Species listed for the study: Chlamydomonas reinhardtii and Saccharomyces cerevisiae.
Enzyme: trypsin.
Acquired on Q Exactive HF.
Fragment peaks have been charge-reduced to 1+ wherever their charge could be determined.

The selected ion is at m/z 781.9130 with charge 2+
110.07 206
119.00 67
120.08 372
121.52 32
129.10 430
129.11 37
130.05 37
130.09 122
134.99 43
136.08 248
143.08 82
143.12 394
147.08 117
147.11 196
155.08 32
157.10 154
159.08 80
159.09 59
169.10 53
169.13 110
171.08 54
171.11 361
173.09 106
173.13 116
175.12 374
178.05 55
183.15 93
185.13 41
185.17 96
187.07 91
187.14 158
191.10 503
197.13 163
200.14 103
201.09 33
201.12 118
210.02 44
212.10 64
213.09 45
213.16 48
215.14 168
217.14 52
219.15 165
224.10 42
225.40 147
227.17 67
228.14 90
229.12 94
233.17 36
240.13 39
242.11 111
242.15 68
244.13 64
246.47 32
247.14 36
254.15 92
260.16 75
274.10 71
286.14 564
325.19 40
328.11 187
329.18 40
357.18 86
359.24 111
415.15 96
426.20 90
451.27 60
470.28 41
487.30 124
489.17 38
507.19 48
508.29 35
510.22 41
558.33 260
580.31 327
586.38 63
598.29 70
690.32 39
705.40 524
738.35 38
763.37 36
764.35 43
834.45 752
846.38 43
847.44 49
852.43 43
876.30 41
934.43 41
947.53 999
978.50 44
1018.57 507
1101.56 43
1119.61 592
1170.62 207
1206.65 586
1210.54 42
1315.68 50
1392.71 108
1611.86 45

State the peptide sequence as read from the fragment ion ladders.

With a charge of 2+, the precursor at m/z 781.9130 amounts to 1561.811 Da as a neutral molecule.

In the y series, reading runs from the C-terminus and begins at water plus a proton (19.018):
y1 175.12: +156.10 = R
y3 359.24: +184.12 = tentatively A + L/I, order unknown
y4 487.30: +128.06 = Q
y5 558.33: +71.03 = A
y6 705.40: +147.07 = F
y7 834.45: +129.05 = E
y8 947.53: +113.08 = L/I
y9 1018.57: +71.04 = A
y10 1119.61: +101.04 = T
y11 1206.65: +87.04 = S
y ion 1392.71: +186.06 = tentatively W, or A + D, or E + G, order unknown
Last y -> MH+ (whole peptide): 170.11 = tentatively A + V, or G + L/I, order unknown

For the b series, read from the N-terminus and start from a proton (1.007):
b2 171.11: +170.10 = tentatively A + V, or G + L/I, order unknown
b3 286.14: +115.03 = D
b4 357.18: +71.04 = A

What the steps support is [gap 170.10]DASTALEFAQ[gap 184.12]R; they leave the rest open. Read L as L or I.

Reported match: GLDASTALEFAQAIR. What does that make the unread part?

GL weighs 170.106, for the gap of 170.10.
AI weighs 184.121, for the gap of 184.12.
Total: 1561.810 Da calculated, 1561.811 Da from the precursor.

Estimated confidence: 0.99
Assignments: 947.53 is y8, 834.45 is y7, 1119.61 is y10, 1206.65 is y11, 286.14 is b3, 705.40 is y6, 1018.57 is y9, 143.12 is a2, 175.12 is y1, 120.08 is imm(F), 171.11 is b2, 558.33 is y5, 487.30 is y4, 201.12 is int(LD-CO), 359.24 is y3, 1392.71 is y13, 173.09 is int(TA), 229.12 is int(LD), 187.07 is int(DA), 426.20 is b5-H2O, 357.18 is b4, 159.08 is int(AS), 274.10 is int(DAS), 598.29 is b7-H2O, 185.13 is int(AL), 470.28 is y4-NH3, 329.18 is a4, 129.11 is imm(R), 155.08 is int(TA-H2O)